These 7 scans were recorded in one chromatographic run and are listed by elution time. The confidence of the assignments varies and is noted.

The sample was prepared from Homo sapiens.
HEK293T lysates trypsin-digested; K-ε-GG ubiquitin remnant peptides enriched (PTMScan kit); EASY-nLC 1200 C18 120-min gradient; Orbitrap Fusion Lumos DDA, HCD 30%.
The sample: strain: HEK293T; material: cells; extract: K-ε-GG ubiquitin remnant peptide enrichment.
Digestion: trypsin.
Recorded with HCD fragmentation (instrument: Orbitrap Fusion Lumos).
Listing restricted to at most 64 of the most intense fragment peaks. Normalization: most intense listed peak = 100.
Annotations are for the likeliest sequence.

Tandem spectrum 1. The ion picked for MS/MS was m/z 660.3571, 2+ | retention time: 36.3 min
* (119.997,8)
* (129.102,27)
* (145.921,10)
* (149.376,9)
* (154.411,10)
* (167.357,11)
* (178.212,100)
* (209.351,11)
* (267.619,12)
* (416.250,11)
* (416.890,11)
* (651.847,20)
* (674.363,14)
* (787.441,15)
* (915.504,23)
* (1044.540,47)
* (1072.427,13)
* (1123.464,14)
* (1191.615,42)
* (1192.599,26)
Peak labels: p-NH3 2+ 651.847 | y(4) 674.363 | y(5) 787.441 | y(6) 915.504 | y(7) 1044.540 | y(8) 1191.615
Rank 1: KFEQLK[GG]QER
Estimated probability: 99%
Precursor neutral mass: 1318.700 Da

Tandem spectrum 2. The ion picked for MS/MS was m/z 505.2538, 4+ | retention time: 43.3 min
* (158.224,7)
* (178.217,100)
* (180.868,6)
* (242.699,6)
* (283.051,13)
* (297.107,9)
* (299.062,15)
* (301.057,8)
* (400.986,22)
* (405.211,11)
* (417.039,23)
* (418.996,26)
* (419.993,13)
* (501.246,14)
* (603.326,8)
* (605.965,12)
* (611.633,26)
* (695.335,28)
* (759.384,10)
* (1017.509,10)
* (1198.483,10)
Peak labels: y(3) 405.211 | b(4) 501.246 | y(13) 3+ 611.633 | y(10) 2+ 695.335 | y(11) 2+ 759.384
Rank 1: GKWEKPFEMK[GG]HTTER
Estimated probability: 80%
Other candidates: GKWEK[GG]PFEMKHTTER [5%]
Precursor neutral mass: 2016.986 Da

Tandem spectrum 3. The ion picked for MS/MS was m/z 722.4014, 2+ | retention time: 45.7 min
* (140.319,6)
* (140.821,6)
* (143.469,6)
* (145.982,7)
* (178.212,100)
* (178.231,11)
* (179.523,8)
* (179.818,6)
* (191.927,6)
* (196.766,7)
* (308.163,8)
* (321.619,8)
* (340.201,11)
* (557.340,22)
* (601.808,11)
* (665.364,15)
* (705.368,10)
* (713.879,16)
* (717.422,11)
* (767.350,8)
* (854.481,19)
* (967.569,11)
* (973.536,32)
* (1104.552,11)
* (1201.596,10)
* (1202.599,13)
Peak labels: p-NH3 2+ 713.879 | y(5) 717.422 | y(6) 854.481 | y(7) 967.569
Rank 1: VTEFLHQSK[GG]LK
Estimated probability: 80%
Other candidates: VTEFLHQSKLK[GG] [10%]
Precursor neutral mass: 1442.788 Da

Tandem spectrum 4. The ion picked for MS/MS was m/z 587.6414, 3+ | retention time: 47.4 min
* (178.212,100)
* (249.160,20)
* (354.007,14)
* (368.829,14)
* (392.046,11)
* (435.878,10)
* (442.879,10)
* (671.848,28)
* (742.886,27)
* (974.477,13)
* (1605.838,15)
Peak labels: a(2) 249.160 | y(10) 2+ 671.848 | y(12) 2+ 742.886 | y(6) 974.477
Rank 1: YLAAGPTIQYHK[GG]ER
Estimated probability: 60%
Other candidates: none of these [40%]
Precursor neutral mass: 1759.902 Da

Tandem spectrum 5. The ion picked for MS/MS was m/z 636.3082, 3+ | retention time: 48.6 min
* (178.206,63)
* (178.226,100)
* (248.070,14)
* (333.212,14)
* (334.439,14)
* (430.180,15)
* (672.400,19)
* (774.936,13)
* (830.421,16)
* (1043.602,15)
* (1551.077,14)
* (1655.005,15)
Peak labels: b(2) 248.070 | y(3) 333.212 | y(6) 672.400 | y(13) 2+ 830.421
Rank 1: SC[Carbamidomethyl]FQQNNNK[GG]PEISVK
Estimated probability: 60%
Other candidates: none of these [40%]
Precursor neutral mass: 1905.903 Da

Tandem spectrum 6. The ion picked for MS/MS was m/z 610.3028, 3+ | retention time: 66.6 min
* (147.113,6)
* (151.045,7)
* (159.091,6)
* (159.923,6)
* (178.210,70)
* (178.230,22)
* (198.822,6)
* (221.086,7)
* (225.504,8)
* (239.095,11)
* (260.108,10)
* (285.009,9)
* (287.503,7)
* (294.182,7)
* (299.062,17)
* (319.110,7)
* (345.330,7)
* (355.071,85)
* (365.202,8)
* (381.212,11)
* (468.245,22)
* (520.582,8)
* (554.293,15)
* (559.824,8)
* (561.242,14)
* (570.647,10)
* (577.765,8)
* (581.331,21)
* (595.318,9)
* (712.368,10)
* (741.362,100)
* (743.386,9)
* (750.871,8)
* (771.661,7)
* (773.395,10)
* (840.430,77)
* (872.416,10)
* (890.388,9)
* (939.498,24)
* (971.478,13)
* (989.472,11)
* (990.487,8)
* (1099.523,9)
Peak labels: y(1) 147.113 | internal C[Carbamidomethyl]V 260.108 | y(2) 294.182 | internal SAC[Carbamidomethyl] 319.110 | y(3) 381.212 | y(4) 468.245 | b(4)-H2O 554.293 | internal K[GG]SAC[Carbamidomethyl] 561.242 | y(5) 581.331 | b(6)-H2O 712.368 | y(6) 741.362 | y(7) 840.430 | y(8) 939.498 | b(8) 989.472 | y(9) 1099.523
Rank 1: ESLK[GG]SAC[Carbamidomethyl]VVC[Carbamidomethyl]LSSFK
Estimated probability: 99%
Precursor neutral mass: 1827.887 Da

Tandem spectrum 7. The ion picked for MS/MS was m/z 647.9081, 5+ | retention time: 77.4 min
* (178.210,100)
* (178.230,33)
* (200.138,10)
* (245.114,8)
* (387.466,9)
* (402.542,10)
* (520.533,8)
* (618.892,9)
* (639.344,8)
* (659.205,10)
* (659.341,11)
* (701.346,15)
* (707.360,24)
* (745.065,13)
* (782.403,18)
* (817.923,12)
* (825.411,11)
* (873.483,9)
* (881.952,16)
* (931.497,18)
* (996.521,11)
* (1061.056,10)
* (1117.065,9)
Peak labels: y(16) 3+ 707.360 | y(17) 3+ 745.065 | y(11) 2+ 782.403 | y(12) 2+ 817.923 | y(13) 2+ 881.952 | y(14) 2+ 931.497 | y(17) 2+ 1117.065
Rank 1: MSPDEGQEELEEVQAELKK[GG]KDEEFQR
Estimated probability: 20%
Other candidates: MSPDEGQEELEEVQAELK[GG]KKDEEFQR [20%]; MSPDEGQEELEEVQAELKKK[GG]DEEFQR [15%]; none of these [45%]
Precursor neutral mass: 3234.504 Da